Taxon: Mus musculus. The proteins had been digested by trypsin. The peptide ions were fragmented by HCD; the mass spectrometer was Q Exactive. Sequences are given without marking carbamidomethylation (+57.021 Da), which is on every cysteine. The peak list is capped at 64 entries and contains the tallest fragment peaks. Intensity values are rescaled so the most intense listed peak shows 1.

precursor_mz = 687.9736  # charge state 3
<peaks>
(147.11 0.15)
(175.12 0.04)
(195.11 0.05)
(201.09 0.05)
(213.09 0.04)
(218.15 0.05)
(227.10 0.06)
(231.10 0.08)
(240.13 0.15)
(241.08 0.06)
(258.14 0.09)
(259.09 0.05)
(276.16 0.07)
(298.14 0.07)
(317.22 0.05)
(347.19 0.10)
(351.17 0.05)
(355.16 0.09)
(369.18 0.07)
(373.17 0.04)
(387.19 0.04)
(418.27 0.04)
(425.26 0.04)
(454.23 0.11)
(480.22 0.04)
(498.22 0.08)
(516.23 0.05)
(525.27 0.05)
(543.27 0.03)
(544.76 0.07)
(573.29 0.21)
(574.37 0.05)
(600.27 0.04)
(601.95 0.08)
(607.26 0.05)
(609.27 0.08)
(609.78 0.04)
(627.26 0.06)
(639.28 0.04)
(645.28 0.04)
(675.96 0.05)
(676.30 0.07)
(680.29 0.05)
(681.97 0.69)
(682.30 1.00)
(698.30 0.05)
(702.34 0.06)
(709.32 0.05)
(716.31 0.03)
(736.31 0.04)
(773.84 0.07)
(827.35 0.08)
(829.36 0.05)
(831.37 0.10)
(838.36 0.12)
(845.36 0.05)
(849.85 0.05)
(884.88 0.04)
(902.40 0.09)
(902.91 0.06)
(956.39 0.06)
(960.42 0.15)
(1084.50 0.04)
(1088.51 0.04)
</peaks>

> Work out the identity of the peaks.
{"y1+": 147.11, "y2+": 276.16, "y3+": 347.19, "y5+": 573.29, "y6+": 702.34, "y7+": 831.37, "y8+": 960.42, "y9+": 1088.51, "y9++": 544.76, "y10++": 609.27, "y12++": 709.32, "y13++": 773.84, "y14++": 838.36, "y15++": 902.40, "y15+++": 601.95, "b2+": 259.09, "b3+": 387.19, "b4+": 516.23, "b5+": 645.28, "b6+": 716.31, "b7+": 845.36, "y2-H2O+": 258.14, "y10-H2O++": 600.27, "y14-H2O++": 829.36, "b2-H2O+": 241.08, "b3-H2O+": 369.18, "b4-H2O+": 498.22, "b5-H2O+": 627.26, "b6-H2O+": 698.30, "b7-H2O+": 827.35, "b8-H2O+": 956.39, "b10-H2O++": 607.26, "b12-H2O++": 736.31, "b14-NH3++": 849.85, "b15-H2O++": 884.88, "a2+": 231.10, "prec-H2O+++": 681.97, "prec-NH3+++": 682.30, "internal-EA": 201.09, "internal-EP": 227.10, "internal-PEA": 298.14}

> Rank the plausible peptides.
EEKEEAEEKEEEPEAEK (0.99)